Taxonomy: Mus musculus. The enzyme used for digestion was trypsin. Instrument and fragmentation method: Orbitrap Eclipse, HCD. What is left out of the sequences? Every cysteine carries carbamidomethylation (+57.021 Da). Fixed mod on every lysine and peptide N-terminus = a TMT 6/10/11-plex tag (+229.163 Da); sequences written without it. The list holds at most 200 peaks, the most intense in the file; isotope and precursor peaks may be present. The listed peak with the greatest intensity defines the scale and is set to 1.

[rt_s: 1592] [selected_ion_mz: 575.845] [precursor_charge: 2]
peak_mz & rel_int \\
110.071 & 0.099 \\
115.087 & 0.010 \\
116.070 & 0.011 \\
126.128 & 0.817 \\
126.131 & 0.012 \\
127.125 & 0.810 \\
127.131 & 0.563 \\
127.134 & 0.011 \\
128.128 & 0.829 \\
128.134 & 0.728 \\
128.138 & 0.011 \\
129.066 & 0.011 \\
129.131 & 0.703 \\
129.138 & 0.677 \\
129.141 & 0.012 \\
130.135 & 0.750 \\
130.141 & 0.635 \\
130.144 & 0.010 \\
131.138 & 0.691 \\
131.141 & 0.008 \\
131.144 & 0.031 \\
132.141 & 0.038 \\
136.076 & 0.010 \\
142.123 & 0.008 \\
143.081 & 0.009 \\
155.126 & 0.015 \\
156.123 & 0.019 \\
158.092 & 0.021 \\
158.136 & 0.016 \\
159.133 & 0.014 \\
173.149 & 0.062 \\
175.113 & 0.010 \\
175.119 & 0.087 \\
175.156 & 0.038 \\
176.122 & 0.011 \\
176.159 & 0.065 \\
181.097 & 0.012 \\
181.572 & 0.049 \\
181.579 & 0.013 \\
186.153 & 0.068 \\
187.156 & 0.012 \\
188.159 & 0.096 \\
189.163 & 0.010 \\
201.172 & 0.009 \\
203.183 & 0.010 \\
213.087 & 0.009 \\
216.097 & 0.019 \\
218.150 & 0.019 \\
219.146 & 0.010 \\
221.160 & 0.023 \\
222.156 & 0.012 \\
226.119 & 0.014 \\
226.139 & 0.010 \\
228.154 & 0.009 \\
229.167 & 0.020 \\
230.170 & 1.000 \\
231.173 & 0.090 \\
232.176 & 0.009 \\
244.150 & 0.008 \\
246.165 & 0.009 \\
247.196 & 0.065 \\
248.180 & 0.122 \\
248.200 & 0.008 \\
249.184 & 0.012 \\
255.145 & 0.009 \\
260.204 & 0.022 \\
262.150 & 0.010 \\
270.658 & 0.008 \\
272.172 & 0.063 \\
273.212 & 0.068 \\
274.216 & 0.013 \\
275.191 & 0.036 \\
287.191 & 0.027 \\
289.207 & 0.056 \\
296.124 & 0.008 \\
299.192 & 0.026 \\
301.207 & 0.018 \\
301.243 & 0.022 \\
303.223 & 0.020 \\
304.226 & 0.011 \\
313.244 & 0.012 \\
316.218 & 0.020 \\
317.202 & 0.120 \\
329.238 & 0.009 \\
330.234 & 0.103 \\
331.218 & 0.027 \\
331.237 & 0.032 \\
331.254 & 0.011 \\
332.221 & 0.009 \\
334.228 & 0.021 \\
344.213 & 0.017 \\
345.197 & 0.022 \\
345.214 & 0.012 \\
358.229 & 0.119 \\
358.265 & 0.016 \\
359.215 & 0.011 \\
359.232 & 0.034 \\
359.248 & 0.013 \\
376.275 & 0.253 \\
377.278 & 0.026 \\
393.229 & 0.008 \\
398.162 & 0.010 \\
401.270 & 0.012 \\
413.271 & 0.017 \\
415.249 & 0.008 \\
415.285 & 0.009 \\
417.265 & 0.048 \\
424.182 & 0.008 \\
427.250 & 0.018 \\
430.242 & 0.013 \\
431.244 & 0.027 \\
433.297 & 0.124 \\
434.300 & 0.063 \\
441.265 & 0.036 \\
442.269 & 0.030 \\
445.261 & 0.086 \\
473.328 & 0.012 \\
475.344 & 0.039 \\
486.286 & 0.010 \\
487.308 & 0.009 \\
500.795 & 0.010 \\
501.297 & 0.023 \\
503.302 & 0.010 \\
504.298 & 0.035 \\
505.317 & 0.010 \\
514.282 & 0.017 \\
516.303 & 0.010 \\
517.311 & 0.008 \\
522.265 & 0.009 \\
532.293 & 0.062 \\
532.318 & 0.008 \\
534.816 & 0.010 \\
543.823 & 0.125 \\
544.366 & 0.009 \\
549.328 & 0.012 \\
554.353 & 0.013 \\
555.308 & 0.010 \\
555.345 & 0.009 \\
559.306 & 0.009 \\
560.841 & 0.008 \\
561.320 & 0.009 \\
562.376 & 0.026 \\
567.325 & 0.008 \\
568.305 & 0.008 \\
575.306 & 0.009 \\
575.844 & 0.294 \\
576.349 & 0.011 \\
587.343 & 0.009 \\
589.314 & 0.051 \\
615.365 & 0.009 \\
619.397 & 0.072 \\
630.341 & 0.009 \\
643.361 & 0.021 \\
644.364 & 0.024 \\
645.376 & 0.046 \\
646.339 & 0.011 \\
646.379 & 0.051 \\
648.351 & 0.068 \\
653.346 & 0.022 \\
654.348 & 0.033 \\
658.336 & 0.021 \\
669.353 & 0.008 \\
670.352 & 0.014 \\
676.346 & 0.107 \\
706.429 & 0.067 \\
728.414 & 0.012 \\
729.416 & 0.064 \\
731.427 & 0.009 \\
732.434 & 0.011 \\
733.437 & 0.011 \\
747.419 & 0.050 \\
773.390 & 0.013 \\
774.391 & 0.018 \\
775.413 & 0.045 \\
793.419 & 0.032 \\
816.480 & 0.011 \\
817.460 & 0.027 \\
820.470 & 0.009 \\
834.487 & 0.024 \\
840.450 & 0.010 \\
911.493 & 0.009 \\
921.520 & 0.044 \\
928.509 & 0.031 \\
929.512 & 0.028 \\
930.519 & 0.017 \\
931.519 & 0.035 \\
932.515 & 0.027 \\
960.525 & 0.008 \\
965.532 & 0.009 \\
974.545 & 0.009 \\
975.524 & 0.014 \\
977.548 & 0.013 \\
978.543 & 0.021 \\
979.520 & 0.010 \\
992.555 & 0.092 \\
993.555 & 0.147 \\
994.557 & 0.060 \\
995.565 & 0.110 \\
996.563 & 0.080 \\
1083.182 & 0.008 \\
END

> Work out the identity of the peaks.
| m/z | ion |
|---|---|
| 376.28 | y1 |
| 475.34 | y2 |
| 562.38 | y3 |
| 619.40 | y4 |
| 706.43 | y5 |
| 834.49 | y6 |
| 317.20 | b1 |
| 445.26 | b2 |
| 532.29 | b3 |
| 589.31 | b4 |
| 676.35 | b5 |
| 775.41 | b6 |
| 358.27 | y1-H2O |
| 359.25 | y1-NH3 |
| 544.37 | y3-H2O |
| 816.48 | y6-H2O |
| 817.46 | y6-NH3 |
| 427.25 | b2-H2O |
| 514.28 | b3-H2O |
| 658.34 | b5-H2O |
| 289.21 | a1 |
| 417.27 | a2 |
| 504.30 | a3 |
| 561.32 | a4 |
| 648.35 | a5 |
| 747.42 | a6 |
| 575.84 | precursor^2+ |
| 230.17 | tag ion |
| 126.13 | reporter |
| 126.13 | reporter |
| 127.13 | reporter |
| 127.13 | reporter |
| 127.13 | reporter |
| 128.13 | reporter |
| 128.13 | reporter |
| 128.14 | reporter |
| 129.13 | reporter |
| 129.14 | reporter |
| 129.14 | reporter |
| 130.14 | reporter |
| 130.14 | reporter |
| 130.14 | reporter |
| 131.14 | reporter |
| 131.14 | reporter |
| 131.14 | reporter |
| 132.14 | reporter isotope |
| 231.17 | tag ion isotope |
| 232.18 | tag ion 2nd isotope |
| 377.28 | y1 isotope |
| 576.35 | precursor^2+ isotope |

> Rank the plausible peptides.
SQSGSVK - confident

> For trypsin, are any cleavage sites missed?
No missed sites.

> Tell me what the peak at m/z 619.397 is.
The ion observed at m/z 619.397 is y4. It represents the last 4 residues (GSVK), charge 1+.